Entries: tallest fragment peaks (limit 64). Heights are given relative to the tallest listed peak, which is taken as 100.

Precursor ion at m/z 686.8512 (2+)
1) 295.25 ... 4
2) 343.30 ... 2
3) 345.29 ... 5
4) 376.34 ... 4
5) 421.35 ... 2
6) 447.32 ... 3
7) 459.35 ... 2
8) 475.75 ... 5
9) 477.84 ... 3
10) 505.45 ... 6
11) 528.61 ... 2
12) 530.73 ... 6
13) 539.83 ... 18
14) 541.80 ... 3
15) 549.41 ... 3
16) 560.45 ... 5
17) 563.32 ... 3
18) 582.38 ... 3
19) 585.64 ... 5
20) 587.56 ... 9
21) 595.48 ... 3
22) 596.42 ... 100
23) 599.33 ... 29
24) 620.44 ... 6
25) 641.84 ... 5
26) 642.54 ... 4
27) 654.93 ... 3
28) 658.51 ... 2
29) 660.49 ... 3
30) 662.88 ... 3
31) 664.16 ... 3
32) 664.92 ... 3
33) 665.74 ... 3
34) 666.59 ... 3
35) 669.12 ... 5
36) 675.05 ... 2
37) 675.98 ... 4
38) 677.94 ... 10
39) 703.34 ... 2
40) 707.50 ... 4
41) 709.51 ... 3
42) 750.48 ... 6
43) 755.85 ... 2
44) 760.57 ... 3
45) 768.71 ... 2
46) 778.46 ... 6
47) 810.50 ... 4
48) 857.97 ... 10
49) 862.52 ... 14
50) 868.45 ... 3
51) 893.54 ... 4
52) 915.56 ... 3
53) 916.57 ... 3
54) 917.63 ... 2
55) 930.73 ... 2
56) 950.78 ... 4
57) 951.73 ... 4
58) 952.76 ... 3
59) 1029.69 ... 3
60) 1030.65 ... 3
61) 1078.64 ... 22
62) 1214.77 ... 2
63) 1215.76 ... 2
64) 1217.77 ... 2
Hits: {"[TMT6plex]-FATASADGQIY": "90%"}
Explained intensity: 17% | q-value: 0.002 | Species: Homo sapiens | Order taken from the database: F1-T3, G8-Q9, I10-Y11
Fragment annotation:
| m/z | ion |
|---|---|
| 1078.64 | b9 |
| 677.94 | prec-H2O²⁺ |
| 750.48 | a6 |
| 620.44 | b4 |
| 778.46 | b6 |
| 295.25 | y2 |
| 893.54 | b7 |
| 707.50 | b5 |
| 549.41 | b3 |
| 760.57 | b6-H2O |

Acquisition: Biological source: Homo sapiens. Sample details: run type: fraction series; strain: Jurkat; material: cells; health: T-cell acute lymphoblastic leukemia cell line; time: 4 hours; tmt channels: vehicle (DMSO) x3, ALV1 1 µM, ALV2 1 µM; fraction: 14. Digestion of the proteins employed trypsin. Instrument = Orbitrap Fusion Lumos; fragmentation = CID. Fragment masses are of low resolution, good to about 0.5 m/z.